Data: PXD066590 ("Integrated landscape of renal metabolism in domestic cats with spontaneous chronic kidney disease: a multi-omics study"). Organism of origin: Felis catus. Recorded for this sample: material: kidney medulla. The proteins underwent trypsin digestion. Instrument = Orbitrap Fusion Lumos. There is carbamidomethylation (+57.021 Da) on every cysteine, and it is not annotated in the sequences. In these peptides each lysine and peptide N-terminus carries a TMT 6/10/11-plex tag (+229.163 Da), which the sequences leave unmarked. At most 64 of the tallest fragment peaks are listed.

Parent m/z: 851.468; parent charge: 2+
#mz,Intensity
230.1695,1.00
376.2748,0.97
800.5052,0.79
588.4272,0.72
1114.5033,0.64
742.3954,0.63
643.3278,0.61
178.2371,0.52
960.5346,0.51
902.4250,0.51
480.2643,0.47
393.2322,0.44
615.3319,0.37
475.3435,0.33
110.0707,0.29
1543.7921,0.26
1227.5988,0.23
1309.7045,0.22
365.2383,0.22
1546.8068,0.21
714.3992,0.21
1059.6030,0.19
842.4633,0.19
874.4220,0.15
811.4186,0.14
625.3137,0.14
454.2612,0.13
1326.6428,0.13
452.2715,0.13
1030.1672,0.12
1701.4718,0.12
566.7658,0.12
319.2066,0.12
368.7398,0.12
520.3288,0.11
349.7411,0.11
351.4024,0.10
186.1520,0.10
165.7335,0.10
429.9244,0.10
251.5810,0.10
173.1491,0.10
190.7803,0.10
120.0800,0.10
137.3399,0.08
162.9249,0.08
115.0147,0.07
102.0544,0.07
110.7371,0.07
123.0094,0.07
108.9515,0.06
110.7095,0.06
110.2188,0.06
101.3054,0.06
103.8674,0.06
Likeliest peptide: YSYVCPDLVK
ID confidence: 0.99
Alternatives: n/a
Molecular formula: C73[13C]8H126N14[15N]2O21S | From protein: Actin related protein 3 (ACTR3, A0ABI7YX96) | Residues: 401-410 | Protein's organism: Felis catus | Observed mass: 1700.921 Da | Stretches of unproven order: P6-D7
Fragment annotation:
cleaved tag: 230.1695
a(1): 365.2383
y(1): 376.2748
b(1): 393.2322
a(2): 452.2715
y(2): 475.3435
b(2): 480.2643
y(3): 588.4272
a(3): 615.3319
b(3)-H2O: 625.3137
b(3): 643.3278
a(4): 714.3992
b(4): 742.3954
y(5): 800.5052
parent-H2O(2+): 842.4633
b(5): 902.4250
y(6): 960.5346
y(7): 1059.6030
b(7): 1114.5033
b(8): 1227.5988
y(9): 1309.7045